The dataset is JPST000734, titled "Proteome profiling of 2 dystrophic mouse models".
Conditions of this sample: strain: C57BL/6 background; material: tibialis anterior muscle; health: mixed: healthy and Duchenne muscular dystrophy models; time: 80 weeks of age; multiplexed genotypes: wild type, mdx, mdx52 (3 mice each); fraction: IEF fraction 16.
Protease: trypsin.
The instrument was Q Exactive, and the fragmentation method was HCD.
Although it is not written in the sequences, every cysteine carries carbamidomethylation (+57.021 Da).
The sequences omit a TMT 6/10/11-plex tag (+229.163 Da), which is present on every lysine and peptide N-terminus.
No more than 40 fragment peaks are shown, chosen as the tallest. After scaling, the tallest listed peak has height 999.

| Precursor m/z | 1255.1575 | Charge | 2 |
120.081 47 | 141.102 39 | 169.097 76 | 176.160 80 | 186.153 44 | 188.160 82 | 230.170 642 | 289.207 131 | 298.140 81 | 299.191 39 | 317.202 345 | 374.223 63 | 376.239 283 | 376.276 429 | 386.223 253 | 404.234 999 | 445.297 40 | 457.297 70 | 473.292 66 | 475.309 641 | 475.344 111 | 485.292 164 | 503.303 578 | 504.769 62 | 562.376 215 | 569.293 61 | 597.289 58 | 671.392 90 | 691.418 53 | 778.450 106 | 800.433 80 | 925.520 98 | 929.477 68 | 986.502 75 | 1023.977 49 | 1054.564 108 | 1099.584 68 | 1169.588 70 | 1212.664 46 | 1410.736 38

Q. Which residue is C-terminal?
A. K (lysine).

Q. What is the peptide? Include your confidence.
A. SSVPAEEGLIQDEFSESVK (high)

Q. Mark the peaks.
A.
- 376.276: y1
- 475.344: y2
- 562.376: y3
- 691.418: y4
- 778.450: y5
- 925.520: y6
- 1054.564: y7
- 1169.588: y8
- 1410.736: y10
- 317.202: b1
- 404.234: b2
- 503.303: b3
- 671.392: b5
- 800.433: b6
- 929.477: b7
- 986.502: b8
- 1099.584: b9
- 1212.664: b10
- 386.223: b2-H2O
- 485.292: b3-H2O
- 289.207: a1
- 376.239: a2
- 475.309: a3
- 141.102: int(PA-CO)
- 169.097: int(PA)
- 298.140: int(PAE)
- 597.289: int(PAEEGL)
- 120.081: F immonium
- 230.170: whole tag

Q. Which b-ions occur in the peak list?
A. b1, b2, b3, b5, b6, b7, b8, b9 and b10.

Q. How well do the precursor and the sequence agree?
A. +0.1 ppm, based on a calculated m/z of 1255.1573.